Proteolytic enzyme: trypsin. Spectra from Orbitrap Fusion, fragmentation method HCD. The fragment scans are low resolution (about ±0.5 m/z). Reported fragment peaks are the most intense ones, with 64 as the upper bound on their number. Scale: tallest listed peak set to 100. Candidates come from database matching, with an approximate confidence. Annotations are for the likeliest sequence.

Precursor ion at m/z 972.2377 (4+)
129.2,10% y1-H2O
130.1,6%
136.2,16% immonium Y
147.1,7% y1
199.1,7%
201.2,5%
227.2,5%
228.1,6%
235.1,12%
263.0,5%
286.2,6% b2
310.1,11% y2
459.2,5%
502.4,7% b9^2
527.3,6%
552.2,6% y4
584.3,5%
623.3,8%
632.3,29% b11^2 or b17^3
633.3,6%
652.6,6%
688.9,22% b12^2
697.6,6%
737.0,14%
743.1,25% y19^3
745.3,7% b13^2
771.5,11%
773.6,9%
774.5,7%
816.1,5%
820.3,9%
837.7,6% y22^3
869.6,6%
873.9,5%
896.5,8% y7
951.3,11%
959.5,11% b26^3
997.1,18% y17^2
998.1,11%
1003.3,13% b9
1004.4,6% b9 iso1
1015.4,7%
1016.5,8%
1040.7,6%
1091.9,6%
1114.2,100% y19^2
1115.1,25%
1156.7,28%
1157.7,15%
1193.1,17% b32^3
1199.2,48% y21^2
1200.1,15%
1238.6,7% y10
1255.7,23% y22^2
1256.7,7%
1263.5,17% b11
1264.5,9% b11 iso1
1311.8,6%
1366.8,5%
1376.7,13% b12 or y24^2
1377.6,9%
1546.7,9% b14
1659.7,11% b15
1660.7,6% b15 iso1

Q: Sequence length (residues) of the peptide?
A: It contains 34 residues.

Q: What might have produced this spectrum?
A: ERPGVMFADMELIGIPHTIVLGDRNLDNDDIEYK
Certainty: almost certain

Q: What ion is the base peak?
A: The ion observed at m/z 1114.2 is y19^2. It represents the last 19 residues (PHTIVLGDRNLDNDDIEYK), charge 2+.

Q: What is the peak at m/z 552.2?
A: That's y4 at m/z 552.2, in other words the last 4 residues (IEYK), charge 1+.

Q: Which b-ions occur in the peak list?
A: b2, b9, b11, b12, b13, b14, b15, b26 and b32.

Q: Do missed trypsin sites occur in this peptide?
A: The missed-cleavage count is 1, with no cut after R24.